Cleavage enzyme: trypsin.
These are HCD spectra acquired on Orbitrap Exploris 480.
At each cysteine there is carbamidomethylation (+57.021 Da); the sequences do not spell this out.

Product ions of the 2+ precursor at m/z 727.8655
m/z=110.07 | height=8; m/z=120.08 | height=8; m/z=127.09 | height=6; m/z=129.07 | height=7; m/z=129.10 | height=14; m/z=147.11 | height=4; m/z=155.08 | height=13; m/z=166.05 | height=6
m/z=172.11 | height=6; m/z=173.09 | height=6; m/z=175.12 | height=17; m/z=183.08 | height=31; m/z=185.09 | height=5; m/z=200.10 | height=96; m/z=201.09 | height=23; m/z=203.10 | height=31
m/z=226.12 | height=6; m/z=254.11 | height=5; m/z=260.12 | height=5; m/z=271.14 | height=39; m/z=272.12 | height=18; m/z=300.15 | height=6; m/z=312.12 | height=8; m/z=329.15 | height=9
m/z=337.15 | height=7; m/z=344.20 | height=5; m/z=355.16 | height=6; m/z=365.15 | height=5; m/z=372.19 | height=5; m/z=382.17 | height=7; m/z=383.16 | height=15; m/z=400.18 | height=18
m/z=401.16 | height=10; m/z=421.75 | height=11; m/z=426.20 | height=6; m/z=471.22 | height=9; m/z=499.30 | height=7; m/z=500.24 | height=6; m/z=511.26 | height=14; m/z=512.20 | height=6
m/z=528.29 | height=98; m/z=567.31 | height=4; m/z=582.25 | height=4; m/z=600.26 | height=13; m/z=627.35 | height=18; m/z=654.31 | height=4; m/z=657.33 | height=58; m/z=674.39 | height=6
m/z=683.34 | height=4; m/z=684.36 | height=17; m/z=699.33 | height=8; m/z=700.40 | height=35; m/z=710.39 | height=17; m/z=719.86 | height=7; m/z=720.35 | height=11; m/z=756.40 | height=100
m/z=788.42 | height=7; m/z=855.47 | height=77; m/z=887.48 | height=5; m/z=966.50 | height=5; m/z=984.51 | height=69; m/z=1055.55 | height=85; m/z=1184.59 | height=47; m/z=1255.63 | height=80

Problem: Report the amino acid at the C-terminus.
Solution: Arginine (R)

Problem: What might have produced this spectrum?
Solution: AQAEAEVVEPQQR, 99%

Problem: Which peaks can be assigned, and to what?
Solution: 172.11 is a2 | 173.09 is AE-CO internal | 175.12 is y1 | 183.08 is b2-NH3 | 200.10 is b2 | 201.09 is AE internal | 226.12 is PQ internal | 254.11 is b3-NH3 | 271.14 is b3 | 272.12 is AEA internal | 300.15 is AEV internal | 329.15 is QAE internal | 337.15 is EPQ-H2O internal | 355.16 is EPQ internal | 372.19 is a4 | 382.17 is b4-H2O | 383.16 is b4-NH3 | 400.18 is b4 | 401.16 is AEAE internal | 471.22 is b5 | 511.26 is y4-NH3 | 528.29 is y4 | 582.25 is b6-H2O | 600.26 is b6 | 657.33 is y5 | 683.34 is y12-H2O 2+ | 699.33 is b7 | 756.40 is y6 | 855.47 is y7 | 966.50 is y8-H2O | 984.51 is y8 | 1055.55 is y9 | 1184.59 is y10 | 1255.63 is y11

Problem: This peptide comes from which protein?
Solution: BnaC04g01780D protein (BnaC04g01780D, A0A078GEV3, Brassica napus), residues 139 to 151.

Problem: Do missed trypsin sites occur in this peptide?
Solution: No site was missed.

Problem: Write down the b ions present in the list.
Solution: b2, b3, b4, b5, b6 and b7.